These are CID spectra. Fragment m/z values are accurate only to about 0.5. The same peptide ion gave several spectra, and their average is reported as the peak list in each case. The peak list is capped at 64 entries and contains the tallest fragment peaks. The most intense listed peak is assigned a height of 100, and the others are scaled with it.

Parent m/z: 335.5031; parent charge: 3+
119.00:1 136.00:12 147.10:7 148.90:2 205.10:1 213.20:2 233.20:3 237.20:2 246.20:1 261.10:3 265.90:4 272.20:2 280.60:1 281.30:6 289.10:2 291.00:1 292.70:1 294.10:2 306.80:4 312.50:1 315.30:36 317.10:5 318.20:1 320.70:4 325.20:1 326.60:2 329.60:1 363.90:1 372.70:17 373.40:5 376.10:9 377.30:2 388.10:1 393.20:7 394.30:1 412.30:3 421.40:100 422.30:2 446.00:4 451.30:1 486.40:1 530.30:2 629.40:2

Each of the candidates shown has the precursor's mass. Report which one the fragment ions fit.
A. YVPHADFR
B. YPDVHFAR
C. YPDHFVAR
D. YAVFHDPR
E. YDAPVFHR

B = YPDVHFAR.

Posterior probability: 0.99
Identified fragments: y7++ (421.40), y5++ (315.30), y6++ (372.70), Imm-Y (136.00), b3 (376.10), y3 (393.20), y4++ (265.90), b2 (261.10), a2 (233.20), y7-H2O++ (412.30), y5 (629.40), b3 isotope (377.30), y3 isotope (394.30)